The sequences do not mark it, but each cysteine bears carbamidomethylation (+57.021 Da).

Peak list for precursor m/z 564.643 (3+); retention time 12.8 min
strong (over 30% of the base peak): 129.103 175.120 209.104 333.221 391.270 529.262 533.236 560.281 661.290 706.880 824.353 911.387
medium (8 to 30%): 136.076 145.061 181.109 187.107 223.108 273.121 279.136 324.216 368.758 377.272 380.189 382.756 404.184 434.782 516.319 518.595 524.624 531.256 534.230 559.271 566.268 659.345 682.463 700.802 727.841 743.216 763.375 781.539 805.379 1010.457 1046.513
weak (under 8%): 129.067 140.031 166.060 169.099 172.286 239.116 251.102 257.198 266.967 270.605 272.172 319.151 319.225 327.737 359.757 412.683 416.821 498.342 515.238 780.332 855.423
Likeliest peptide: KKKPTVVSYQENDR (prob. 0.99)
Mods: none
Formula: C73H122N22O24
Calculated mass: 1690.9002 Da
Explained intensity: 60%
Protein match: Methylcytosine dioxygenase TET1 (TET1, Q8NFU7)
Protein positions: 1160-1173
Annotated peaks: [(175.120, "y(1)"), (404.184, "y(3)"), (533.236, "y(4)"), (661.290, "y(5)"), (824.353, "y(6)"), (412.683, "y(6)++"), (911.387, "y(7)"), (1010.457, "y(8)"), (257.198, "b(2)"), (129.103, "b(2)++"), (682.463, "b(6)"), (781.539, "b(7)"), (391.270, "b(7)++"), (434.782, "b(8)++"), (516.319, "b(9)++"), (273.121, "y(2)-NH3"), (333.221, "b(6)-NH3++"), (382.756, "b(7)-NH3++"), (169.099, "VS-H2O internal"), (187.107, "VS internal"), (223.108, "SY-CO internal"), (251.102, "SY internal"), (136.076, "imm. Y")]

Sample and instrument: Taxon: Homo sapiens. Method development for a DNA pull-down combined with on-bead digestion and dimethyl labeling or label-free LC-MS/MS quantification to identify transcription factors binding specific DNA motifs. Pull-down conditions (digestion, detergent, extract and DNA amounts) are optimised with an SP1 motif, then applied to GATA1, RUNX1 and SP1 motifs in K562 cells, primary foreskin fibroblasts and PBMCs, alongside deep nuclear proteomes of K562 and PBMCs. Proteins were cut into peptides with trypsin. Fragmentation type: HCD.